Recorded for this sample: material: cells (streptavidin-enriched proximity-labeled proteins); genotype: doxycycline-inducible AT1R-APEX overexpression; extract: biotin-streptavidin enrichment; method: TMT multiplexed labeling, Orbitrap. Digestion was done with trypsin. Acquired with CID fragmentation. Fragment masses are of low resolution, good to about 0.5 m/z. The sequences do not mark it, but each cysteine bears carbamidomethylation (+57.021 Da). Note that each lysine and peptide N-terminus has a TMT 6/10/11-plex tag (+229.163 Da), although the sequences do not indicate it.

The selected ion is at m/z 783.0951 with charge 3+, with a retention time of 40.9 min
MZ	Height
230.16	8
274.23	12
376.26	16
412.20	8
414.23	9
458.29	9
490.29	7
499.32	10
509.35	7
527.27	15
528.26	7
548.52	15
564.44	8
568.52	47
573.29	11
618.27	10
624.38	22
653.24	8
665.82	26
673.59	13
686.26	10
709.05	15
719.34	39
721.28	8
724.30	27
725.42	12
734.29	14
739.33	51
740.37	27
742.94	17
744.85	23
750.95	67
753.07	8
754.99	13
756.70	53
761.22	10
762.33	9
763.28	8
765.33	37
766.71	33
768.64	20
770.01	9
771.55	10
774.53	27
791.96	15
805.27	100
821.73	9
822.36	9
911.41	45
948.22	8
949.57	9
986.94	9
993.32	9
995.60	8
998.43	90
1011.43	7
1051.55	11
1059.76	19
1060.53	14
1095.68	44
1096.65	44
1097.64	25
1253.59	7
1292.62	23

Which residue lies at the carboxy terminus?
Lysine [K].

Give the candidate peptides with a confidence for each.
PSLPDLSRPNTTSSTGMK
Match confidence: confident, 99%

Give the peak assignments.
y13 2+	805.27
b5	739.33
y15 2+	911.41
b8	1095.68
b5 isotope	740.37
b4	624.38
y1	376.26
b3	527.27
b8 2+	548.52
b12 2+	754.99
a3 or y12 3+	499.32
b2	414.23
b17 2+	986.94
y6-NH3	822.36
y3	564.44
b5-H2O	721.28
y17 2+	1011.43
y2-NH3	490.29
b3-H2O	509.35

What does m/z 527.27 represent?
m/z 527.27: b3, the first 3 residues (PSL), charge 1+.